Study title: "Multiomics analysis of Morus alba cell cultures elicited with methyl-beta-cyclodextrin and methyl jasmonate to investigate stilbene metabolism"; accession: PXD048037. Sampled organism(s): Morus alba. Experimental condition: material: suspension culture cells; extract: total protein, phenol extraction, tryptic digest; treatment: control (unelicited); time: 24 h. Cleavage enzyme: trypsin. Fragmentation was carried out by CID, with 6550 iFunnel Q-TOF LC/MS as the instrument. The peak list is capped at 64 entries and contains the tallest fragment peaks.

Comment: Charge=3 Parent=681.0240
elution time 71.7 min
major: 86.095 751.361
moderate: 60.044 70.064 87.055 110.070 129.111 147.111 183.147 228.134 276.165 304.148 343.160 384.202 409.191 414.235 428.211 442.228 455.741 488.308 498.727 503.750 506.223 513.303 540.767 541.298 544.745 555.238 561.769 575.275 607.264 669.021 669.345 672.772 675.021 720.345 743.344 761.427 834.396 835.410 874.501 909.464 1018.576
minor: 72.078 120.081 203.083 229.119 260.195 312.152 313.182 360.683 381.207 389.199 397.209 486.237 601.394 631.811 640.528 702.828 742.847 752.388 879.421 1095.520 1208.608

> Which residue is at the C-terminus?
Lysine, K.

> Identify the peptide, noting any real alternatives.
VFHPNINSNGSIC(cam)LDILK (firm, 99%)

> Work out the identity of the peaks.
y1 (147.111); y2 (260.195); y4 (488.308); y5 (601.394); y6 (761.427); y7 (874.501); y9 (1018.576); b3 (384.202); b8 (909.464); b10^2+ (540.767); b9-17^2+ (503.750); b11-18^2+ (575.275); b12-18^2+ (631.811); parent-18^3+ (675.021); immonium S (60.044); immonium P (70.064); immonium V (72.078); immonium L/I (86.095); immonium N (87.055); immonium H (110.070); immonium F (120.081)

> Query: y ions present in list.
y1, y2, y4, y5, y6, y7 and y9.

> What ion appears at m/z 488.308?
mz=488.308; ion=y4; description=the last 4 residues (DILK), charge 1+

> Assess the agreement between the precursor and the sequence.
The error is +1.9 ppm, given a calculated m/z of 681.0227.

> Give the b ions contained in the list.
b3, b8 and b10.